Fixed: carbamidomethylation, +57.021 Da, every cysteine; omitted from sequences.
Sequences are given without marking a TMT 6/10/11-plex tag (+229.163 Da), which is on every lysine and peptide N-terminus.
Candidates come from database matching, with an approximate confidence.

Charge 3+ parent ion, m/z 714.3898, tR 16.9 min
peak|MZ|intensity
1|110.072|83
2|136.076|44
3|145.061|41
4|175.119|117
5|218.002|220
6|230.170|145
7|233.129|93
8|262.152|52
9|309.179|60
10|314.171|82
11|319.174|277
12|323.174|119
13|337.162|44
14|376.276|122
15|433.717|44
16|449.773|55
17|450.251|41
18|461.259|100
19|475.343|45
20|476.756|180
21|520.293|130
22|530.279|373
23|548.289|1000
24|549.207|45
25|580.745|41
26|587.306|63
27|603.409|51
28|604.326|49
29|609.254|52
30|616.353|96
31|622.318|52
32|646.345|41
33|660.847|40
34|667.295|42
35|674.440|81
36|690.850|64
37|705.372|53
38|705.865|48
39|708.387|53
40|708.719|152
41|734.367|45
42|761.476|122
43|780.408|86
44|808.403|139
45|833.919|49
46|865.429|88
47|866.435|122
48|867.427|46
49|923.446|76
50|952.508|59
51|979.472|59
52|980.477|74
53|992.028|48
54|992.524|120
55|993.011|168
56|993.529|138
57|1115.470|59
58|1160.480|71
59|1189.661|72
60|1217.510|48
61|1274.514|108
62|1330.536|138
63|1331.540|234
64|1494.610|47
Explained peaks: y1 +K at 376.276, y2 +V at 475.343, y3 +Q at 603.409, y4 +A at 674.440, y5 +S at 761.476, y6++ +H at 449.773, y8 +YQ at 1189.661, b6 at 952.508, b6++ at 476.756, b8++ +YQ at 622.318, b9++ +H at 690.850, b10++ +S at 734.367, b12++ +AQ at 833.919, p-H2O+++ at 708.387, p-NH3+++ at 708.719, imm. H at 110.072, imm. Y at 136.076, cleaved tag at 230.170
ID: QERPPDYQHSAQVK
Estimated confidence: near certain, 99%
Mods: only the fixed ones | Error: +2.1 ppm | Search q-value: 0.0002 | Precursor neutral mass: 2140.148 Da

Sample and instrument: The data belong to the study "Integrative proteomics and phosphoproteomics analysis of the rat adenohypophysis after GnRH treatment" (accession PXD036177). The sample originates from Rattus norvegicus. Digested with trypsin. Data were collected with HCD fragmentation on Q Exactive HF.